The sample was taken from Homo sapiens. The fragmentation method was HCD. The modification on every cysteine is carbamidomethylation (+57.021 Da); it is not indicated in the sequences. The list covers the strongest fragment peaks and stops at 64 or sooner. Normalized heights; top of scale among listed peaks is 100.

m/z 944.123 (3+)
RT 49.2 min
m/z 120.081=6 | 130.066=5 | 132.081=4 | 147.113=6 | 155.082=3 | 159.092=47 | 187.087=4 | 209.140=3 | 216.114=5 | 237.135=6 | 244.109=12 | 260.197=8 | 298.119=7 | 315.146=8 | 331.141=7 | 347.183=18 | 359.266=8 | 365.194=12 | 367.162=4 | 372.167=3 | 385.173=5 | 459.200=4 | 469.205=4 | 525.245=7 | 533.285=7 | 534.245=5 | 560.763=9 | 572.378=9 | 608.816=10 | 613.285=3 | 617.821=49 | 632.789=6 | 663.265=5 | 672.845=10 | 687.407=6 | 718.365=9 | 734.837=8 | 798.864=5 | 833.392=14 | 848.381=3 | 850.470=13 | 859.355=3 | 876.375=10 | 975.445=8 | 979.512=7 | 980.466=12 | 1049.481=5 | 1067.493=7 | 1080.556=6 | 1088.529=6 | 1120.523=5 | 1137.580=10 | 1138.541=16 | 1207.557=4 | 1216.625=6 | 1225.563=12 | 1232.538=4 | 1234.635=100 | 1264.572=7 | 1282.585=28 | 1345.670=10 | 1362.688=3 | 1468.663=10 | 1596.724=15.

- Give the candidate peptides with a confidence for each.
  - HVQPAGQDFSASGWQPGTEYDNVVLK (confidence 99%)

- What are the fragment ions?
  Imm-F = 120.081, y1 = 147.113, internal-PG = 155.082, Imm-W = 159.092, a2 = 209.140, internal-GW-CO = 216.114, b2 = 237.135, internal-GW = 244.109, y2 = 260.197, internal-WQ = 315.146, internal-SGW = 331.141, b3-H2O = 347.183, y3 = 359.266, b3 = 365.194, internal-GWQ = 372.167, internal-PGTE = 385.173, internal-SGWQ = 459.200, internal-PAGQD = 469.205, b10-H2O++ = 525.245, b5 = 533.285, b10++ = 534.245, b11-H2O++ = 560.763, y5 = 572.378, y11-H2O++ = 608.816, b12++ = 613.285, y11++ = 617.821, b13-H2O++ = 632.789, internal-PGTEYD = 663.265, y12-H2O++ = 672.845, y6 = 687.407, b7 = 718.365, b14++ = 734.837, b15++ = 798.864, b8 = 833.392, y7 = 850.470, y8 = 979.512, b9 = 980.466, b10-H2O = 1049.481, b10 = 1067.493, y9 = 1080.556, b11-H2O = 1120.523, y10 = 1137.580, b11 = 1138.541, b12-H2O = 1207.557, y11-H2O = 1216.625, b12 = 1225.563, y11 = 1234.635, b13-H2O = 1264.572, b13 = 1282.585, y12-NH3 = 1345.670, y12 = 1362.688, b14 = 1468.663, b15 = 1596.724